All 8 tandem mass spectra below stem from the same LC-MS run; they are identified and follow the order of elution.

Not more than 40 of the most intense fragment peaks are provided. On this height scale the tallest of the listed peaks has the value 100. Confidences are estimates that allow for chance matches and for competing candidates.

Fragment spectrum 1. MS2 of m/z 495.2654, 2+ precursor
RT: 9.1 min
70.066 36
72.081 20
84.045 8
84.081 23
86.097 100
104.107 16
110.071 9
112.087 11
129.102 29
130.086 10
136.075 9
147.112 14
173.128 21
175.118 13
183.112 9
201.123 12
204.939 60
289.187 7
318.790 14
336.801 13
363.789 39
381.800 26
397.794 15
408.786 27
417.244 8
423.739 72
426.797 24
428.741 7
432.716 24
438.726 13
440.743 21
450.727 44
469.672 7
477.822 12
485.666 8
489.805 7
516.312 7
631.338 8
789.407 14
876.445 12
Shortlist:
- LSSADVQAAK (0.99)
Explained peaks: {"imm(V)": 72.081, "imm(Q-NH3)": 84.045, "imm(K-NH3)": 84.081, "imm(L/I)": 86.097, "y1-H2O": 129.102, "y1-NH3": 130.086, "y1": 147.112, "a2": 173.128, "b2-H2O": 183.112, "b2": 201.123, "y3": 289.187, "y4": 417.244, "y9(2+)": 438.726, "y5": 516.312, "y6": 631.338, "y8": 789.407, "y9": 876.445}

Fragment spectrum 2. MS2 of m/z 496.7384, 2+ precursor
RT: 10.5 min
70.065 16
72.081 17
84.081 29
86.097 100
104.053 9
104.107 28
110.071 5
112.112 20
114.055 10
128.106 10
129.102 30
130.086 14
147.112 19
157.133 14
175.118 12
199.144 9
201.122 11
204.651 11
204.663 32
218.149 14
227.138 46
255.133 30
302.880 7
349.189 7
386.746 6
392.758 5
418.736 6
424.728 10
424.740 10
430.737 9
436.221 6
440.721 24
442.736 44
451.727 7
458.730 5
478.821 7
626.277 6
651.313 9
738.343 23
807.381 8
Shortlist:
- [Delta:H(2)C(2)]-LDSGSASMAK (0.85)
- other (0.15)
Explained peaks: {"imm(K-NH3)": 84.081, "imm(L/I)": 86.097, "imm(M)": 104.053, "a1": 112.112, "y1-H2O": 129.102, "y1-NH3": 130.086, "y1": 147.112, "y2-NH3": 201.122, "y2": 218.149, "a2": 227.138, "b2": 255.133, "y3": 349.189, "y4": 436.221, "b7-H2O": 626.277, "y7": 651.313, "y8": 738.343}

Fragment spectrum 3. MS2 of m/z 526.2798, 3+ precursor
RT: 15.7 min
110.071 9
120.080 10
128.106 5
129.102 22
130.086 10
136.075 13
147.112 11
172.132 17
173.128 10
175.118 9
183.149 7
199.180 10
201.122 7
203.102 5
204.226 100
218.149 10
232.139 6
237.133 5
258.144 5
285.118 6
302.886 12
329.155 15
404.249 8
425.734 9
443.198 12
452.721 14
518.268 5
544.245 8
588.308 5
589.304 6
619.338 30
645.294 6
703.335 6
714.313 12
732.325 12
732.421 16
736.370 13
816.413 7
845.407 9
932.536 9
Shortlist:
- RGN[Deamidated]NTTSLLSQSVAK (0.90)
- RGNN[Deamidated]TTSLLSQSVAK (0.05)
Same sequence; the site is what is uncertain.
Explained peaks, assuming the first: {"y1-H2O": 129.102, "y1-NH3": 130.086, "y1": 147.112, "y2-NH3": 201.122, "y2": 218.149, "y5-NH3(2+)": 258.144, "b3": 329.155, "y4": 404.249, "b4": 443.198, "b5": 544.245, "y6": 619.338, "b6": 645.294, "b7-H2O": 714.313, "b7": 732.325, "y7": 732.421, "b8": 845.407, "y9": 932.536}

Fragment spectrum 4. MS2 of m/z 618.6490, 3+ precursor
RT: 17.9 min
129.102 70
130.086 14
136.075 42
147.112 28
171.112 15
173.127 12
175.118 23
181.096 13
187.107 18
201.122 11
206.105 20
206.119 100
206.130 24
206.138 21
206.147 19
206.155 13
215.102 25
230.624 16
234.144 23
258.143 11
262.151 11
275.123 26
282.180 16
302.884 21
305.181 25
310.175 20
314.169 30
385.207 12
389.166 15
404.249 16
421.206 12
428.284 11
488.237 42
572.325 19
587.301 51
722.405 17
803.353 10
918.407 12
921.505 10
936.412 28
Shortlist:
- HHNVVPTM[Oxidation]AQGILEYK at M+1 (0.95)
Explained peaks: {"y1-H2O": 129.102, "y1-NH3": 130.086, "imm(Y)": 136.075, "y1": 147.112, "b2": 275.123, "y2": 310.175, "b3": 389.166, "y3-H2O": 421.206, "b4": 488.237, "b5": 587.301, "y6": 722.405, "y8": 921.505}

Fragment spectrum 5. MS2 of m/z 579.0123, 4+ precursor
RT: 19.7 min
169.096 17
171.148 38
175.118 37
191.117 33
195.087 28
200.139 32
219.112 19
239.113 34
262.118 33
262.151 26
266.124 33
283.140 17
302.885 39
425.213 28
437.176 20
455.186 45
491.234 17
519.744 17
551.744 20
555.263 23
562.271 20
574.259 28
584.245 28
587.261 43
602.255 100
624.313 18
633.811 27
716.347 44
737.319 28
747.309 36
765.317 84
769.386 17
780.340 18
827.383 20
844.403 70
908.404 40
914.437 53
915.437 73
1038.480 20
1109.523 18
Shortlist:
- HTTDFYFNIAGHQAM[Oxidation]HYSR at M+1 (0.99)
Explained peaks: {"y1": 175.118, "GH internal": 195.087, "b2": 239.113, "FN internal": 262.118, "y2": 262.151, "HQ internal": 266.124, "y3": 425.213, "b4-H2O": 437.176, "b4": 455.186, "y9-CH4SO(2+)": 519.744, "y9(2+)": 551.744, "y10-CH4SO(2+)": 555.263, "y4": 562.271, "prec-H2O(4+)": 574.259, "b5-H2O": 584.245, "y10(2+)": 587.261, "b5": 602.255, "y6-CH4SO": 716.347, "a6": 737.319, "b6-H2O": 747.309, "b6": 765.317, "y6": 780.340, "y7-CH4SO": 844.403, "y7": 908.404, "y9-CH4SO": 1038.480, "y10-CH4SO": 1109.523}

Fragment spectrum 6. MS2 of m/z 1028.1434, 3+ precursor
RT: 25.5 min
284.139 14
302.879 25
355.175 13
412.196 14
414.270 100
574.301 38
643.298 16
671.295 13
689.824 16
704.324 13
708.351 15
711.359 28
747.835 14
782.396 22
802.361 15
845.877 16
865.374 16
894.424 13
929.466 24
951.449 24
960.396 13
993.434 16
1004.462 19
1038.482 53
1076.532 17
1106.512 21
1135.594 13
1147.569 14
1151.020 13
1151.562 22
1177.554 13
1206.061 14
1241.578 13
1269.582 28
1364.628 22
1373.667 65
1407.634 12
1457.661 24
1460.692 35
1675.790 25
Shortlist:
- APWGC[Carbamidomethyl]VGHGALYHSQSPEAFFAHC[Carbamidomethyl]PGIK at M+1 (0.99)
Explained peaks: {"PW internal": 284.139, "b3": 355.175, "b4": 412.196, "y4": 414.270, "y5": 574.301, "a6": 643.298, "b6": 671.295, "y6": 711.359, "y7": 782.396, "b15-H2O(2+)": 802.361, "b16-H2O(2+)": 845.877, "b8": 865.374, "y8": 929.466, "b10": 993.434, "y9": 1076.532, "b11": 1106.512, "y10": 1147.569, "y21(2+)": 1177.554, "y22(2+)": 1206.061, "a12": 1241.578, "b12": 1269.582, "y12": 1373.667, "y13": 1460.692, "y15": 1675.790}

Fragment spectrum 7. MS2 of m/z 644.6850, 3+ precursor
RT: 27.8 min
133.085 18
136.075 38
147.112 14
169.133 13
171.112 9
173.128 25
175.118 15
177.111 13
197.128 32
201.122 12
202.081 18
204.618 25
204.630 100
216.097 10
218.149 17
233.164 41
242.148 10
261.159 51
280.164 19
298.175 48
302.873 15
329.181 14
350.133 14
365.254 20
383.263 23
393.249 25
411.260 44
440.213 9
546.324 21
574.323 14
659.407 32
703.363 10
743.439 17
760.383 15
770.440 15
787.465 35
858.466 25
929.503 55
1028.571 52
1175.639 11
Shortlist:
- [Delta:H(2)C(2)]-IGTIYEGASNIQLNTIAK (0.90)
Explained peaks: {"imm(Y)": 136.075, "y1": 147.112, "a2": 169.133, "b2": 197.128, "y2-NH3": 201.122, "SN internal": 202.081, "NT internal": 216.097, "y2": 218.149, "IQ internal": 242.148, "b3-H2O": 280.164, "b3": 298.175, "LNT internal": 329.181, "YEG internal": 350.133, "a4": 383.263, "b4-H2O": 393.249, "b4": 411.260, "y5": 546.324, "b5": 574.323, "y6": 659.407, "b6": 703.363, "b7": 760.383, "y7-NH3": 770.440, "y7": 787.465}

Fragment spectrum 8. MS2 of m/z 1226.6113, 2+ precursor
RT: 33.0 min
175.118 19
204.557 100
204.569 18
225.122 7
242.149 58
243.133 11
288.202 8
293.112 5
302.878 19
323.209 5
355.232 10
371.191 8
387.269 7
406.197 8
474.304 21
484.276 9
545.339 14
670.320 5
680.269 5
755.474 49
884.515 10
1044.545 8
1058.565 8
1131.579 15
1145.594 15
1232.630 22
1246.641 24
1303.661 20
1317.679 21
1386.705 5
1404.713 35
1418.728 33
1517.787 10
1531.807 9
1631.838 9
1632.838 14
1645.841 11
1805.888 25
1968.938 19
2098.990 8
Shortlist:
- LQLEYC[Carbamidomethyl]NLTATSC[Propionamide]EPLASVLR (0.90)
Explained peaks: {"y1": 175.118, "b2-NH3": 225.122, "b2": 242.149, "LE internal": 243.133, "y2": 288.202, "EY internal": 293.112, "b3": 355.232, "QLE internal": 371.191, "y3": 387.269, "LEY internal": 406.197, "y4": 474.304, "b4": 484.276, "y5": 545.339, "y7": 755.474, "y8": 884.515, "y9": 1058.565, "y10": 1145.594, "y11": 1246.641, "y12": 1317.679, "y13": 1418.728, "y14": 1531.807, "y15": 1645.841, "y16": 1805.888, "y17": 1968.938}

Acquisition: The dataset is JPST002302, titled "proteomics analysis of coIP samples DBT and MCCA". Sample species: Mus musculus. Sample conditions: treatment: anti-DBT antibody pull-down. Enzyme: trypsin. Acquisition: HCD on Q Exactive.